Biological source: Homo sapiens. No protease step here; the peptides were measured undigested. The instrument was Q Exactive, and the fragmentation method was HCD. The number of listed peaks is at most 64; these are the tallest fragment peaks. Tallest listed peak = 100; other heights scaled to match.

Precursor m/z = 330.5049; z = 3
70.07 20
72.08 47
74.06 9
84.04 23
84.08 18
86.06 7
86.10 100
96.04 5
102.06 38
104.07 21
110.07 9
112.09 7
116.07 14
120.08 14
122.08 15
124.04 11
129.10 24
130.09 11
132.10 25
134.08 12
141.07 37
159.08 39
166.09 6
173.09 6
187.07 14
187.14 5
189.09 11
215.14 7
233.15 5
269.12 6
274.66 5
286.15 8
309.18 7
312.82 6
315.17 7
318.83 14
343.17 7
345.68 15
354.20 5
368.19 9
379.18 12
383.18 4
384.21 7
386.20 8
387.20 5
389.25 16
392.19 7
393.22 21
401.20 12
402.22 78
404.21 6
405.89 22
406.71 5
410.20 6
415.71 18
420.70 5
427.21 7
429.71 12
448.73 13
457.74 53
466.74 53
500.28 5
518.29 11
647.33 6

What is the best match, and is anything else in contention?
GEREERTL, 99%

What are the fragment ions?
86.10 L/I immonium, 402.22 y6++, 457.74 y7-H2O++, 466.74 y7++, 159.08 a2, 102.06 E immonium, 132.10 y1, 84.04 E-H2O immonium, 393.22 y6-H2O++, 389.25 y3, 187.07 b2, 379.18 b6++, 429.71 b7++, 518.29 y4, 74.06 T immonium, 286.15 int. ER, 215.14 y2-H2O, 343.17 b3, 112.09 R-NH3 immonium, 647.33 y5, 500.28 y4-H2O, 387.20 int. ERT, 233.15 y2, 420.70 b7-H2O++

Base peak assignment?
For m/z 86.10, the assignment is L/I immonium: the immonium ion of leucine or isoleucine.

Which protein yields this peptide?
DENN domain-containing protein 2A (DENND2A, Q9ULE3), residues 921 to 928.